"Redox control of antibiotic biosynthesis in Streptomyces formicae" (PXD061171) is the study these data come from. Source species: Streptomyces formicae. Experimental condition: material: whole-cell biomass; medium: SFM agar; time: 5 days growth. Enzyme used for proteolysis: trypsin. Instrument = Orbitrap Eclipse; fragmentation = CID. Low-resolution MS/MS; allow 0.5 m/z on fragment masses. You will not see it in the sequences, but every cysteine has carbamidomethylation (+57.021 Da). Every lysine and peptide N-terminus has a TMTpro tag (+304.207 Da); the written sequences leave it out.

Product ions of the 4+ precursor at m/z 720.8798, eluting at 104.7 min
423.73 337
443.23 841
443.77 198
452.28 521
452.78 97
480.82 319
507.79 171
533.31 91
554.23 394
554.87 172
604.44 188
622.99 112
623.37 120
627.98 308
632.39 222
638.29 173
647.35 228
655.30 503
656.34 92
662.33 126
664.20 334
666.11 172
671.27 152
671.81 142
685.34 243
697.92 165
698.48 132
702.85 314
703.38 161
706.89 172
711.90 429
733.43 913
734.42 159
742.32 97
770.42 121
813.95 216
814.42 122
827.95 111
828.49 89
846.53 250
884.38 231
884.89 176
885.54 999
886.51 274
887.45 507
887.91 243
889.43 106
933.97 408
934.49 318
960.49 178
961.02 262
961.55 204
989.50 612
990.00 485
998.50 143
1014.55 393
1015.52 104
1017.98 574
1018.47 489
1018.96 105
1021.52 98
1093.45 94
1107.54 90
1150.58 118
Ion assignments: y8 at 885.54; b4 at 733.43; y18++ at 989.50; y19++ at 1017.98; y16++ at 887.45; b15++ at 933.97; y9 at 1014.55; y8 iso1 at 886.51; y17++ at 961.02; b5 at 846.53; y5 at 632.39; y15++ at 813.95; b3 at 604.44; b7 at 960.49; y9++ at 507.79; b4 iso1 at 734.42; b16++ at 998.50; b12++ or y7-H2O at 770.42; b13++ at 827.95; y9 iso1 at 1015.52; b2 at 533.31; b8 at 1107.54
Proposed sequence: EVAEIGGFFDGLDLVEPGVEQVTR
Confidence: almost certain, 99%
Also possible: none found
Mods: only the fixed ones; Error: +0.8 ppm; Share of listed intensity explained: 41%; Bonds covered: 12 of 23; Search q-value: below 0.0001; Protein match: S-adenosyl methyltransferase (KY5_6583c, A0A291QIR1); Residues: 237-260; Taxon: Streptomyces formicae